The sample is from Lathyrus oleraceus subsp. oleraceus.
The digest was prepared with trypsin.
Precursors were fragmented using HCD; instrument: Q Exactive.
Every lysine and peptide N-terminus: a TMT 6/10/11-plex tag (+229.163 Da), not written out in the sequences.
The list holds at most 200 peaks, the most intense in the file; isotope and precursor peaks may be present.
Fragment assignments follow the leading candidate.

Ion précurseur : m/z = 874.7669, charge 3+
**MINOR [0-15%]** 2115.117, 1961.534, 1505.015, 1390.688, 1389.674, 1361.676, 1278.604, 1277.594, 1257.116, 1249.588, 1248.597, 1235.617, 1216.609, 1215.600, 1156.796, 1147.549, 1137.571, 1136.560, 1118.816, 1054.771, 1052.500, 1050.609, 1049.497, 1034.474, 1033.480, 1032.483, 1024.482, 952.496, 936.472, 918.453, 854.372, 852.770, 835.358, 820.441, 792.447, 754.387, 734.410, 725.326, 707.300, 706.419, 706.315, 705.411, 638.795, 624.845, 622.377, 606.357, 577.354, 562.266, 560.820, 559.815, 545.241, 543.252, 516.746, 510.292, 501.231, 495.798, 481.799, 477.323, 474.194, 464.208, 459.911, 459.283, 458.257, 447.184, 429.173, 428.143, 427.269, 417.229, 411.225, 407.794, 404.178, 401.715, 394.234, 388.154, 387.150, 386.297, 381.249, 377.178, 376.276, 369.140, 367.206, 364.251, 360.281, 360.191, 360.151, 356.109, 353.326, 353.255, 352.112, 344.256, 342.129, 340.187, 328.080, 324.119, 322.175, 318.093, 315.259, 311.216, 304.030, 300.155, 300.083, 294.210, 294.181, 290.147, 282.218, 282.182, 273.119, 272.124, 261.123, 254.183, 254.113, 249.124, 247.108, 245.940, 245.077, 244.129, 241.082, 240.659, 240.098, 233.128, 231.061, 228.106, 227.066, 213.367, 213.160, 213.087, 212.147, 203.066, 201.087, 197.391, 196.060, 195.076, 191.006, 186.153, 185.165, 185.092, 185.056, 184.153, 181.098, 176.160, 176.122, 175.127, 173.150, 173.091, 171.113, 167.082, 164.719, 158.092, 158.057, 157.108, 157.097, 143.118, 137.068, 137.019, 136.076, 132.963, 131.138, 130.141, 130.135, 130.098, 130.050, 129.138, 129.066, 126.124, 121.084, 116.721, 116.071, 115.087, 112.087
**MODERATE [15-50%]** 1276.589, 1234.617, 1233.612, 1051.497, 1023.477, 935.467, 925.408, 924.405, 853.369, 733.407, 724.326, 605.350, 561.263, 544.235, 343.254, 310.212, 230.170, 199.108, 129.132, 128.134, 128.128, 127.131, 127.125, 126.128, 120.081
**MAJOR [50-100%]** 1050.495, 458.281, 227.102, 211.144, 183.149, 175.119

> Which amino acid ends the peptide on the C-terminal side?
Arginine (R).

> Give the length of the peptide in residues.
A total of 21 residues.

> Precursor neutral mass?
First m/z − 1.00728, then × 3: 2621.279 Da.

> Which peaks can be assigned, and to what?
mz,ion
175.119,y(1)
290.147,y(2)
377.178,y(3)
464.208,y(4)
561.263,y(5)
724.326,y(6)
853.369,y(7)
924.405,y(8)
1023.477,y(9)
1136.560,y(10)
1233.612,y(11)
343.254,b(1)
458.281,b(2)
605.350,b(3)
733.407,b(4)
820.441,b(5)
935.467,b(6)
1050.495,b(7)
1147.549,b(8)
1276.589,b(9)
1389.674,b(10)
157.108,y(1)-H2O
158.092,y(1)-NH3
273.119,y(2)-NH3
360.151,y(3)-NH3
447.184,y(4)-NH3
543.252,y(5)-H2O
544.235,y(5)-NH3
706.315,y(6)-H2O
707.300,y(6)-NH3
835.358,y(7)-H2O
1215.600,y(11)-H2O
1032.483,b(7)-H2O
315.259,a(1)
577.354,a(3)
705.411,a(4)
792.447,a(5)
1248.597,a(9)
1361.676,a(10)
143.118,VA-CO internal
157.097,PS-CO internal
167.082,PS-H2O internal
171.113,VA internal
173.091,AE-CO internal
183.149,LP-CO internal
185.056,SD-H2O internal
185.092,PS internal
185.165,LV-CO internal
199.108,PE-CO internal
201.087,AE internal
203.066,SD internal
211.144,LP internal
213.087,DP internal
213.160,LV internal
227.102,PE internal
231.061,DD internal
233.128,YP-CO internal
254.113,PSS-H2O internal
261.123,YP internal
272.124,PSS internal
300.083,SDD-H2O internal
300.155,VAE internal
310.212,PLV internal
318.093,SDD internal
322.175,PEL-H2O internal
324.119,DPE-H2O internal
340.187,PEL internal
342.129,DPE internal
381.249,PLVA internal
387.150,PSSD internal
510.292,PLVAE internal
112.087,imm(R-NH3)
120.081,imm(F)
136.076,imm(Y)
230.170,intact tag
126.124,reporter ion
126.128,reporter ion
127.125,reporter ion
127.131,reporter ion
128.128,reporter ion
128.134,reporter ion
129.132,reporter ion
129.138,reporter ion
130.135,reporter ion
130.141,reporter ion
131.138,reporter ion
121.084,imm(F) M+1
176.122,y(1) M+1
184.153,LP-CO internal M+1
212.147,LP internal M+1
228.106,PE internal M+1
311.216,PLV internal M+1
344.256,b(1) M+1
388.154,PSSD internal M+1
459.283,b(2) M+1
545.241,y(5)-NH3 M+1
562.266,y(5) M+1
606.357,b(3) M+1
706.419,a(4) M+1
725.326,y(6) M+1
734.410,b(4) M+1
854.372,y(7) M+1
925.408,y(8) M+1
936.472,b(6) M+1
1024.482,y(9) M+1
1033.480,b(7)-H2O M+1
1034.474,b(7)-H2O M+2
1051.497,b(7) M+1
1052.500,b(7) M+2
1137.571,y(10) M+1
1216.609,y(11)-H2O M+1
1234.617,y(11) M+1
1235.617,y(11) M+2
1277.594,b(9) M+1
1278.604,b(9) M+2
1390.688,b(10) M+1

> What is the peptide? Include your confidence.
LDFQSDDPELPLVAEYPSSDR
ID confidence: 0.99

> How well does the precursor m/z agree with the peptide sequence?
Error in ppm: +3.4 (calculated m/z 874.7639).

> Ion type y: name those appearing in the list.
y1, y2, y3, y4, y5, y6, y7, y8, y9, y10 and y11.

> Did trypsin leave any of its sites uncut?
None were missed.